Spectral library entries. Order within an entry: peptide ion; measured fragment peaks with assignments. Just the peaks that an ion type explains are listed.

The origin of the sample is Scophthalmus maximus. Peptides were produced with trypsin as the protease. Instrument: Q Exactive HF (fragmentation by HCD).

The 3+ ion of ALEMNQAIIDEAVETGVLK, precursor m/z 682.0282
129.102, 100 (y1-H2O)
646.379, 93 (y6)
745.446, 72 (y7)
1060.556, 65 (y10)
147.113, 64 (y1)
157.134, 57 (a2)
871.443, 57 (b8)
185.129, 41 (b2)
816.486, 39 (y8)
758.355, 38 (b7)
741.332, 37 (b7-NH3)
260.197, 35 (y2)
854.404, 35 (b8-NH3)
1173.641, 35 (y11)
130.086, 32 (y1-NH3)
358.160, 32 (IDE internal)
945.522, 26 (y9)
Certainty: 99%

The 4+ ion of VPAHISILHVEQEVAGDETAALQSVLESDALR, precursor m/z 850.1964
803.427, 100 (y7)
989.527, 79 (y9)
1084.562, 71 (b21^2)
690.343, 61 (y6)
1117.586, 49 (y10)
1004.512, 39 (b19-H2O^2)
902.496, 38 (y8)
561.300, 37 (y5)
812.449, 36 (b15^2)
962.993, 34 (b18^2)
776.929, 34 (b14^2)
1049.040, 31 (b20^2)
898.474, 31 (b17^2)
727.395, 23 (b13^2)
676.015, 22 (b19^3)
175.119, 21 (y1)
1013.518, 20 (b19^2)
1040.035, 20 (b20-H2O^2)
1141.102, 17 (b22^2)
1037.515, 16 (y20^2)
840.958, 15 (b16^2)
1100.565, 15 (y10-NH3)
1230.672, 14 (y11)
474.267, 14 (y4)
242.150, 13 (LQ internal)
359.240, 12 (y3)
723.372, 12 (b21^3)
198.087, 10 (QS-H2O internal)
700.027, 10 (b20^3 M+1)
1240.140, 10 (b24-NH3^2)
1099.574, 9 (y10-H2O)
550.296, 8 (y10-H2O^2)
288.203, 7 (y2)
216.098, 7 (QS internal)
832.770, 7 (b24^3)
1301.717, 7 (y12)
642.334, 7 (b18^3)
157.133, 7 (AL-CO internal)
699.692, 6 (b20^3)
185.129, 6 (AL internal)
518.308, 6 (b5)
1239.630, 6 (b24-H2O^2)
110.071, 6 (Imm-H)
971.515, 5 (y9-H2O)
1075.556, 5 (b21-H2O^2)
244.092, 5 (AGD internal)
662.875, 5 (b12^2)
1552.851, 4 (b14)
187.107, 4 (SV internal)
Certainty: 99%